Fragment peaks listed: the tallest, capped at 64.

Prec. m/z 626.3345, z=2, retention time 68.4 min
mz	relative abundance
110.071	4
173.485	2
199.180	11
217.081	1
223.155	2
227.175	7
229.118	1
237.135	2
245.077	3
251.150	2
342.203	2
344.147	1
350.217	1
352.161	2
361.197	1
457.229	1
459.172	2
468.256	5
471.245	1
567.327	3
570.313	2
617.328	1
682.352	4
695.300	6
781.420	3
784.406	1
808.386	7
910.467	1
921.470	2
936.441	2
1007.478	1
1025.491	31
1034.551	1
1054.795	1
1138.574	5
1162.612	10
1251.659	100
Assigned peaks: 468.26: y4; 567.33: y5 +V; 682.35: y6 +D; 781.42: y7 +V; 910.47: y8 +E; 1025.49: y9 +D; 1138.57: y10 +L; 227.18: b2 +IL; 342.20: b3 +D; 471.25: b4 +E; 570.31: b5 +V; 784.41: b7 +DV; 921.47: b8 +H; 1034.55: b9 +I; 1162.61: b10 +Q; 1007.48: y9-H2O; 199.18: a2; 617.33: precursor-H2O²⁺; 1251.66: precursor; 217.08: internal-DE-CO; 223.16: internal-HI-CO; 229.12: internal-LD; 237.14: internal-VH; 245.08: internal-DE; 251.15: internal-HI; 344.15: internal-DEV; 350.22: internal-VHI; 352.16: internal-DVH; 457.23: internal-LDEV; 459.17: internal-DEVD; 110.07: immonium H
Assignment: ILDEVDVHIQA [almost certain]
Formula: C55H90N14O19
Explained intensity: 92%
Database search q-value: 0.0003
Protein match: Vacuolar protein sorting-associated protein 52 homolog (VPS52, Q8N1B4)
Residues: 53-63
Measured neutral mass: 1250.654 Da
Order taken from the database: none

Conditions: The sample comes from Homo sapiens. These peptides were analyzed without prior protease digestion. Spectrometer: Orbitrap Fusion.